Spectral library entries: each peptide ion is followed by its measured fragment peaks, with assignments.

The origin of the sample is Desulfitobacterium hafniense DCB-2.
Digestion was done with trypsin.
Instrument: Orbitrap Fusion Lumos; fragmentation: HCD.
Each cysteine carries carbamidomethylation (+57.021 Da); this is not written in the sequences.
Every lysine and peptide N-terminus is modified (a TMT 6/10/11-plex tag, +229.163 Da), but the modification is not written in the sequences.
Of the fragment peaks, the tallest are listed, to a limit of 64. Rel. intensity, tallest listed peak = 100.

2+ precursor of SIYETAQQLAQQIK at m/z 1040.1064
101.020	5
101.144	5
110.951	5
111.646	5
113.253	6
133.435	7
141.840	6
150.723	8
152.203	6
155.626	7
160.570	8
177.705	9
178.250	100
178.257	24
224.752	7
226.150	8
230.172	61 [intact tag]
232.301	8
260.842	10
289.210	11 [a1]
317.206	29 [b1]
376.279	40 [y1]
402.295	11 [a2]
430.930	9
475.634	9
489.365	27 [y2]
722.399	26 [b4]
743.935	10 [y11++]
745.483	11 [y4]
816.521	18 [y5]
823.447	20 [b5]
857.024	10
894.483	13 [b6]
1022.542	24 [b7]
1150.606	11 [b8]
1151.607	23
1261.892	10
1264.688	12
1360.443	10
1422.201	8
1554.173	9
1885.464	9
Assignment confidence: confident

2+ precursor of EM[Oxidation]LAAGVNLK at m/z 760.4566
110.072	3
116.072	3
136.077	6
167.083	7
173.151	7
175.121	8
176.161	5
178.251	41
178.257	6
186.154	7
188.161	7
230.172	100 [intact tag]
238.157	5
248.182	3
266.152	7
273.215	9
315.262	5
331.221	23 [a1]
359.216	26 [b1]
376.279	36 [y1]
414.259	5
414.297	3
430.290	4
442.254	19 [b2-CH4SO]
489.363	10 [y2]
501.328	5
506.253	4 [b2]
527.344	7
555.339	14 [b3-CH4SO]
559.335	4
587.343	3
591.345	4 [a3]
603.408	19 [y3]
626.377	19 [b4-CH4SO]
663.388	3
685.939	5
690.375	5 [b4]
693.920	14
697.414	10 [b5-CH4SO]
719.951	3
728.458	4 [p-CH4SO++]
728.959	69
730.894	4
754.436	10 [b6-CH4SO]
755.438	12
829.525	3
830.535	12 [y6]
831.540	13 [y6 M+1]
853.506	5 [b7-CH4SO]
854.507	8
901.574	7 [y7]
902.576	10
923.527	3
956.588	4
967.551	6 [b8-CH4SO]
968.550	13
1015.664	8
1097.693	3 [y9-CH4SO]
1098.700	7
1227.743	4
1298.782	12
1299.779	16
1301.791	14
1302.790	15
Assignment confidence: confident